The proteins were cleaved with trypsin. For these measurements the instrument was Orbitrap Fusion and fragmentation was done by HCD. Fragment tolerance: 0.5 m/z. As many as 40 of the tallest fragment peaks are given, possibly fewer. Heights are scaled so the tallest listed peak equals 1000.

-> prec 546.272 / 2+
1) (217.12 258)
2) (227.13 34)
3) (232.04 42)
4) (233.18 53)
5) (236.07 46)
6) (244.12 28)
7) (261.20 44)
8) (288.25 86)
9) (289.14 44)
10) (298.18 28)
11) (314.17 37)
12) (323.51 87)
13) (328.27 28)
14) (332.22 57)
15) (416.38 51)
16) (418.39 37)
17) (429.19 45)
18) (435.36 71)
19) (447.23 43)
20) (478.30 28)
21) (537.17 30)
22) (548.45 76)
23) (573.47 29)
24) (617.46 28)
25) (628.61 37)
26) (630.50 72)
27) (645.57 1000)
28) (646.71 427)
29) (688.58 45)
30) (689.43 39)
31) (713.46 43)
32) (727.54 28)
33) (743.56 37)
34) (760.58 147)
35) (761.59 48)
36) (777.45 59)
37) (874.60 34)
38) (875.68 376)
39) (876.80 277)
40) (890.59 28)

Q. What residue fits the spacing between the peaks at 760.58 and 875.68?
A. Observed difference: 115.10. Matching residue: aspartate (D). Residue mass: 115.03.

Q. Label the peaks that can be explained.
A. [(288.25, "y_2+"), (435.36, "y_3+"), (548.45, "y_4+"), (645.57, "y_5+"), (323.51, "y_5++"), (760.58, "y_6+"), (875.68, "y_7+"), (217.12, "b_2+"), (332.22, "b_3+"), (447.23, "b_4+"), (418.39, "y_3-NH3+"), (743.56, "y_6-NH3+"), (314.17, "b_3-H2O+"), (429.19, "b_4-H2O+"), (646.71, "y_5+ isotope"), (761.59, "y_6+ isotope")]

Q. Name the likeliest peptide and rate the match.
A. SEDDPLFLR
Probability: 99%

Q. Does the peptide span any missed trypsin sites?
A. Count: 0.

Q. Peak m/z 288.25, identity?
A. Peak m/z 288.25 -> y_2+: the last 2 residues (LR), charge 1+.